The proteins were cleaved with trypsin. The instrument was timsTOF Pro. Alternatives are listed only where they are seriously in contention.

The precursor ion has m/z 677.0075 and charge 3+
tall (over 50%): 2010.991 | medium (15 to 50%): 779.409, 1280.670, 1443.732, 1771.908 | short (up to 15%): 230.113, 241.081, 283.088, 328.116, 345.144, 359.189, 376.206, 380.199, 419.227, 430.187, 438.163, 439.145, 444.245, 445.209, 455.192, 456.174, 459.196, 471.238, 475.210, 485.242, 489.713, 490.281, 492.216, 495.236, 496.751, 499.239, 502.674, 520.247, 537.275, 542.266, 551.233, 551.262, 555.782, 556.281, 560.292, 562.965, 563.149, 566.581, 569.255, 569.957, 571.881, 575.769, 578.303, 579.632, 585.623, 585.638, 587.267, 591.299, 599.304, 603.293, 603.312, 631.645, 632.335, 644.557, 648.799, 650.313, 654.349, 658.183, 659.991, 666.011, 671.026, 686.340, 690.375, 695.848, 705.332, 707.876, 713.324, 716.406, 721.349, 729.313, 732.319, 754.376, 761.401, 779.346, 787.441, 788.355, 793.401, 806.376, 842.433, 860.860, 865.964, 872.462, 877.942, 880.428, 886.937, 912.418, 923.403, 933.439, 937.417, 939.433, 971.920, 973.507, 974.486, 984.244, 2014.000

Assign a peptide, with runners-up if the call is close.
QESQLYGLHGEAINSINR, probability 99%

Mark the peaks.
y(6) at 716.406, y(7) at 787.441, y(9) at 973.507, y(10)++ at 555.782, y(12) at 1280.670, y(13) at 1443.732, y(16) at 1771.908, b(3) at 345.144, y(16)-NH3++ at 877.942, b(2)-NH3 at 241.081, b(3)-NH3 at 328.116, b(4)-H2O at 455.192, b(4)-NH3 at 456.174, b(5)-NH3 at 569.255, b(6)-NH3 at 732.319, b(7)-H2O at 788.355, b(9)-NH3++ at 520.247, b(12)-NH3++ at 648.799, b(13)-NH3++ at 705.332, a(2) at 230.113, int. YGLH at 471.238, y(10)++ isotope at 556.281

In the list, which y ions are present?
y6, y7, y9, y10, y12, y13 and y16.

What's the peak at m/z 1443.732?
The peak at m/z 1443.732 is assigned to y(13), which represents the last 13 residues (YGLHGEAINSINR), charge 1+.

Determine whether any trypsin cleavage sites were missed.
None.

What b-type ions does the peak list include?
b3.